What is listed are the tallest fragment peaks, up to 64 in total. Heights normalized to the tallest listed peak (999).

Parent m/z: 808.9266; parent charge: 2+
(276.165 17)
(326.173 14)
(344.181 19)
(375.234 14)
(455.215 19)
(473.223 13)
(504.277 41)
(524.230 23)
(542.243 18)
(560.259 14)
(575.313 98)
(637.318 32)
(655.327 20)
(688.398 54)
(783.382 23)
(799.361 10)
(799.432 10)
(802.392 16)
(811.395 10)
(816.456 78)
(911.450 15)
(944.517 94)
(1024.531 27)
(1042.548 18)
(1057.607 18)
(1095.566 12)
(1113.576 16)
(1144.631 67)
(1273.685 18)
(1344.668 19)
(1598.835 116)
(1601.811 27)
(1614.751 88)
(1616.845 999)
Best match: EK(+86.04)ESLQQLAEVTR
Certainty: very likely
Monoisotopic mass: 1615.8417 Da | Precursor mass error: -1.9 ppm | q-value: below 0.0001 | Measured neutral mass: 1615.839 Da | Order taken from the database: E1-K2, T12-R13
Fragment matches: 276.165 y2 +TR, 375.234 y3 +V, 504.277 y4 +E, 575.313 y5 +A, 688.398 y6 +L, 816.456 y7 +Q, 944.517 y8 +Q, 1057.607 y9 +L, 1144.631 y10 +S, 1273.685 y11 +E, 344.181 b2 +EK(+86.04), 473.223 b3 +E, 560.259 b4 +S, 1042.548 b8, 1113.576 b9 +A, 799.432 y7-NH3, 326.173 b2-H2O, 455.215 b3-H2O, 542.243 b4-H2O, 655.327 b5-H2O, 783.382 b6-H2O, 911.450 b7-H2O, 1024.531 b8-H2O, 1095.566 b9-H2O, 1616.845 prec

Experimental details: Source species: Mus musculus. Experimental condition: material: kidney. Digest: trypsin. What were the spectra measured on? timsTOF Pro. Fragment m/z values are singly charged equivalents where a charge could be assigned, and as recorded otherwise.